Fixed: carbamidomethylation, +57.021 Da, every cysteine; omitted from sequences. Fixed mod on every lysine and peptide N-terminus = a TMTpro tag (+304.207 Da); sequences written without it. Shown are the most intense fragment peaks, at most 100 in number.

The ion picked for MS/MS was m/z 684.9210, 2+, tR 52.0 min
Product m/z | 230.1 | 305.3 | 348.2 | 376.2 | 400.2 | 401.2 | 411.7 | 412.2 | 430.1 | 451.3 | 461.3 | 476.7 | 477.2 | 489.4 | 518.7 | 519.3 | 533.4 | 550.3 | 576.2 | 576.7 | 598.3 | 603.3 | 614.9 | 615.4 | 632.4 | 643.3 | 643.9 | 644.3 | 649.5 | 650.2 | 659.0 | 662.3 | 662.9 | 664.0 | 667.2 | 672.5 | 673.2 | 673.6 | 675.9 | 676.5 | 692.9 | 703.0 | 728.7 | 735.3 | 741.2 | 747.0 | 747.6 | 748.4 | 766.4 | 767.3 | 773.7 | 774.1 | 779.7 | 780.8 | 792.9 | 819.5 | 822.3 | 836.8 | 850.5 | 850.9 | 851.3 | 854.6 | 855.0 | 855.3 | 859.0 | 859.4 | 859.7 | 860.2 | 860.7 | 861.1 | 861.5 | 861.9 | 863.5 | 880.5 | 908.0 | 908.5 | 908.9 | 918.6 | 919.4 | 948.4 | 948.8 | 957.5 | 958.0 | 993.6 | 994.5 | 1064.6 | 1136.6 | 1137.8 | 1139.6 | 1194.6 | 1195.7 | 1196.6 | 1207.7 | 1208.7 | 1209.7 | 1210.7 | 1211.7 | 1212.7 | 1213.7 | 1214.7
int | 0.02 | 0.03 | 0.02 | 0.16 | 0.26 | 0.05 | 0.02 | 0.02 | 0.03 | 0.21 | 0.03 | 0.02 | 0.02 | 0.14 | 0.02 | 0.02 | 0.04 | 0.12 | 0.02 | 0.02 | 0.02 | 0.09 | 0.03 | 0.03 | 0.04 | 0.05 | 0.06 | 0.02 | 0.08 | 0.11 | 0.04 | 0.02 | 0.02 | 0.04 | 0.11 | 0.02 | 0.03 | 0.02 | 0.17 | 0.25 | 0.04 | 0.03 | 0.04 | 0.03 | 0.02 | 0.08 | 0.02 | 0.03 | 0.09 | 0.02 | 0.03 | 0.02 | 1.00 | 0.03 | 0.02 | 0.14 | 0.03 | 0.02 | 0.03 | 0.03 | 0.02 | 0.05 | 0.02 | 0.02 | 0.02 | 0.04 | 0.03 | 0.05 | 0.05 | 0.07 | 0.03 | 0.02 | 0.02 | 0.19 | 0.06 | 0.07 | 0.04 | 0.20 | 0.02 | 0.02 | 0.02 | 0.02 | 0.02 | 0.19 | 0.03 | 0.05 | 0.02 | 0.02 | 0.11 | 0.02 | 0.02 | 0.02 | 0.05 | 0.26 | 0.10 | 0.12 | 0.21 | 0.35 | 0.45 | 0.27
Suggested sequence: AINSEVK
Assignment confidence: firm, 98%
Alternative assignments: none
PTMs: only the fixed ones
Calculated monoisotopic mass: 1367.8270 Da
Cleavages seen: 5 of 6
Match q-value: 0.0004
Species: Streptomyces formicae
Neutral mass: 1367.827 Da
Assignments:
m/z 348.2: a1
m/z 376.2: b1
m/z 451.3: y1
m/z 461.3: a2
m/z 489.4: b2
m/z 533.4: y2-NH3
m/z 550.3: y2
m/z 603.3: b3
m/z 675.9: precursor-H2O(2+)
m/z 748.4: y4-H2O
m/z 766.4: y4
m/z 767.3: y4 M+1
m/z 819.5: b5
m/z 880.5: y5
m/z 918.6: b6
m/z 919.4: b6 M+1
m/z 993.6: y6
m/z 994.5: y6 M+1

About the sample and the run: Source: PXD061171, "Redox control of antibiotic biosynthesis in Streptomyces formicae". The sample analysed here came from Streptomyces formicae. The sample: material: whole-cell biomass; medium: SFM agar; time: 5 days growth. Proteins were digested with trypsin. Instrument used: Orbitrap Eclipse. Fragmentation used: CID. Low-resolution MS/MS; allow 0.5 m/z on fragment masses.